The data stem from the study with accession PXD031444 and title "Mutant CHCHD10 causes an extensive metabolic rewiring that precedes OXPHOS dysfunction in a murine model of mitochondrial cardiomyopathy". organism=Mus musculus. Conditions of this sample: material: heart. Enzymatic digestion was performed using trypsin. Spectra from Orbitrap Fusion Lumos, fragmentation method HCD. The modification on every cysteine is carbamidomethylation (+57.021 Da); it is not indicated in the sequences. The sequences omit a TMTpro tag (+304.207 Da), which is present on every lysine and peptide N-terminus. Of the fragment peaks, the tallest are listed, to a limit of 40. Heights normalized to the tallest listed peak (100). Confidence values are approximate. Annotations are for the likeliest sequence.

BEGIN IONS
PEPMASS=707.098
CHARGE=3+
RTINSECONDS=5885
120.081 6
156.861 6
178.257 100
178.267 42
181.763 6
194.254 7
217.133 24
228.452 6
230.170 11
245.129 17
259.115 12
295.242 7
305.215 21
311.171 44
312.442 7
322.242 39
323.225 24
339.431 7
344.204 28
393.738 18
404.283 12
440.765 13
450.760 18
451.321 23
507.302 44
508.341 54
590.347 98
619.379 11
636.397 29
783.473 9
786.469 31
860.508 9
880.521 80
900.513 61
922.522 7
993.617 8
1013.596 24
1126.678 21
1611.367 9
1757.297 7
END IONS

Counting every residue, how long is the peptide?
14 amino acid residues.

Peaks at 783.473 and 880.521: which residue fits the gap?
With a residue mass of 97.053, proline (P) matches the gap of 97.048.

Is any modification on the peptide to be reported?
No, there is none to report.

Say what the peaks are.
immonium F 120.081
int. PF-CO 217.133
int. PF 245.129
whole tag 305.215
int. PVN 311.171
b1 404.283
y5(2+) 440.765
y1 451.321
y2 508.341
b3 590.347
y3-NH3 619.379
y3 636.397
y4 783.473
b5 786.469
y5 880.521
b6 900.513
b7 1013.596
b8 1126.678

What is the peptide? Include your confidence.
VGEPVNLLIPFQGK 99%

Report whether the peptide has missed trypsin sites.
None present.